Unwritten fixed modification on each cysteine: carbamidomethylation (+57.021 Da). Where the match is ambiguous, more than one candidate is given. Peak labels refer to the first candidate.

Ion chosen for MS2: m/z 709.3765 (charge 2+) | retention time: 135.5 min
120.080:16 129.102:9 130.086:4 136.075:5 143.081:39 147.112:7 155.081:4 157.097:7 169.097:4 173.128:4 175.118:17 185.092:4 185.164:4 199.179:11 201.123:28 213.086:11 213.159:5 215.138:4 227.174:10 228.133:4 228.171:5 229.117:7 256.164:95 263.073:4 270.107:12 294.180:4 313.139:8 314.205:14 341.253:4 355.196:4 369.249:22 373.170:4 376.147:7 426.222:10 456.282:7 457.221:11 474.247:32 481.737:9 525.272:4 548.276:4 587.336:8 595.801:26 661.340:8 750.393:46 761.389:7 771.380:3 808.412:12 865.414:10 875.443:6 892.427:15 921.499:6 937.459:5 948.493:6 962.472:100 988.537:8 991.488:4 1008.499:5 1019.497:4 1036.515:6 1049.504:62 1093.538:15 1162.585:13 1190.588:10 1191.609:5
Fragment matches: 175.118 (y1 +R); 474.247 (y4 +PAM); 587.336 (y5 +L); 750.393 (y6 +Y); 865.414 (y7 +D); 962.472 (y8 +P); 481.737 (y8^2); 1049.504 (y9 +S); 1162.585 (y10 +L); 143.081 (b1 +(carb)-V); 256.164 (b2 +L); 369.249 (b3 +L); 456.282 (b4 +S); 457.221 (y4-NH3); 228.171 (a2); 341.253 (a3); 157.097 (internal-SP-CO); 169.097 (internal-PA); 173.128 (internal-LS-CO); 185.092 (internal-SP); 199.179 (internal-LL-CO); 201.123 (internal-LS); 213.086 (internal-PD); 227.174 (internal-LL); 314.205 (internal-LLS); 376.147 (internal-PDY); 136.075 (imm(Y))
Suggested sequence: (carb)-VLLSPDYLPAMR
Certainty: 99%
Other candidates: -
Backbone bonds with an ion: 9 of 11 | From protein: E3 ubiquitin-protein ligase HUWE1 (HUWE1, Q7Z6Z7) | Residues: 633-644 | Taxon: Homo sapiens | Precursor neutral mass: 1416.738 Da | Residues the ladder does not order: P9-M11

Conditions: Sample species: Homo sapiens. Sample details: run type: fraction series; strain: HEK293; material: cells; dose: 1 mg peptide; fraction: 01. Proteins were digested with trypsin. Method used for fragmentation: HCD.